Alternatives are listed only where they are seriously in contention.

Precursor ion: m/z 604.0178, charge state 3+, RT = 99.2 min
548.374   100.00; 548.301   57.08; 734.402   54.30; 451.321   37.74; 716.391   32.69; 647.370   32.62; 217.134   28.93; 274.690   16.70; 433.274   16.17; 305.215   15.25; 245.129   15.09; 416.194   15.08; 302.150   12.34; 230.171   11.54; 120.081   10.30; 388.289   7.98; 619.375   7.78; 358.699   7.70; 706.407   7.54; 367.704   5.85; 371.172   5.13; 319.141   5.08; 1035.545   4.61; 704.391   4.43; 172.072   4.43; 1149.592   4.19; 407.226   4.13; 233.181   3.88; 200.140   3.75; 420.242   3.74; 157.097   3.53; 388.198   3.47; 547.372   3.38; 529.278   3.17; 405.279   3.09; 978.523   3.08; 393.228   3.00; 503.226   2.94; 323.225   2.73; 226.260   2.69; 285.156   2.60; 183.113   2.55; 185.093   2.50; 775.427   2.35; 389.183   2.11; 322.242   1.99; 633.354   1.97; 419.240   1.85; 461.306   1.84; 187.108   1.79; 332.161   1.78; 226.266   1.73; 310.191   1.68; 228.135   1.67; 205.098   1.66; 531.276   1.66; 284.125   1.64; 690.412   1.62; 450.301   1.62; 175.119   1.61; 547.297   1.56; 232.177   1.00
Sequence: (tmtpro)-QDVSPFGNIPK(tmtpro) (confidence 99%)
Theoretical neutral mass: 1809.0282 Da
Precursor error: +1.9 ppm
Backbone bonds with an ion: 9 of 10
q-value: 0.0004
Protein match: Glypican 5 (Gpc5, A0ABK0LRH5)
Taxon: Rattus norvegicus
Peaks accounted for:
ion	m/z
imm. F	120.081
int SP-CO	157.097
int GN	172.072
int SP	185.093
int VS	187.108
int NI-CO	200.140
int FG	205.098
int PF-CO	217.134
int NI	228.135
int PF	245.129
y2++	274.690
int GNI	285.156
int PFG	302.150
cleaved tag	305.215
int FGN	319.141
int SPF	332.161
int SPFG	389.183
a1	405.279
int PFGN	416.194
b1	433.274
y1	451.321
int PFGNI	529.278
b2-NH3	531.276
b2	548.301
y2	548.374
a3	619.375
b3	647.370
a4	706.407
b4-H2O	716.391
b4	734.402
b6	978.523
b7	1035.545
b8	1149.592

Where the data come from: The analysed material came from Rattus norvegicus. Experimental condition: material: whole brain. Digestion: trypsin. Fragment spectra were generated by HCD and measured on Orbitrap Fusion.